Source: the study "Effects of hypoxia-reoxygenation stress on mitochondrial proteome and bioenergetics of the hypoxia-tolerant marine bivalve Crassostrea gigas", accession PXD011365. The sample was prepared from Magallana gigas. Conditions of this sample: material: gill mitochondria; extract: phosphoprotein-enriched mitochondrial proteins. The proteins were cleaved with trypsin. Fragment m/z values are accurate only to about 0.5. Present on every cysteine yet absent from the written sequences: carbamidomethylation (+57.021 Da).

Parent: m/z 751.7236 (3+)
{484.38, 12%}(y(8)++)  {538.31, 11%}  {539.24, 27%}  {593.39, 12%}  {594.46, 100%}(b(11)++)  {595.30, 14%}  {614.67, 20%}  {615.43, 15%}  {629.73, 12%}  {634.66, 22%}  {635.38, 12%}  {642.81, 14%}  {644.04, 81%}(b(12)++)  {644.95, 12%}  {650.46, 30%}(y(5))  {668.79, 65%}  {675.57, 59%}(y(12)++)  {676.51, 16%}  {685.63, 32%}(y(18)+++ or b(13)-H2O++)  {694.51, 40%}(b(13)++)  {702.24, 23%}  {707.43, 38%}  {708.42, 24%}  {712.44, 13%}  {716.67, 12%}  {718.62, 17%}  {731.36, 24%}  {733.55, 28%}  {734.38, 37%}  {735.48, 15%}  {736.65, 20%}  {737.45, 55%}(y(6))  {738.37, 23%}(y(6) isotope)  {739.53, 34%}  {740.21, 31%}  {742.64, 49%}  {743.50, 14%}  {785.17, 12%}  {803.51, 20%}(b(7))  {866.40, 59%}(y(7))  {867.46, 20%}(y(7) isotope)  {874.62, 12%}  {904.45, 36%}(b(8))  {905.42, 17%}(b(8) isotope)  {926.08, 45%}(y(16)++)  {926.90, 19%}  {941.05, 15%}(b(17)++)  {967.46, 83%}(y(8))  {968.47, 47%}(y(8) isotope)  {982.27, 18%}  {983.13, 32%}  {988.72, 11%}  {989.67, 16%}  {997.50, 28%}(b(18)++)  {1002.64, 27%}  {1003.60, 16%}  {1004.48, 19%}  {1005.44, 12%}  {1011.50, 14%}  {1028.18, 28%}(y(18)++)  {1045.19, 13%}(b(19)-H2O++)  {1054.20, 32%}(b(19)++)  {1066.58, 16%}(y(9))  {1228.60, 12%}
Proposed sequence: TPGFRPFTPADVTESYNLLK
ID confidence: 99%
Elemental formula: C104H157N25O31; Mass error: +0.5 ppm; Neutral mass: 2252.149 Da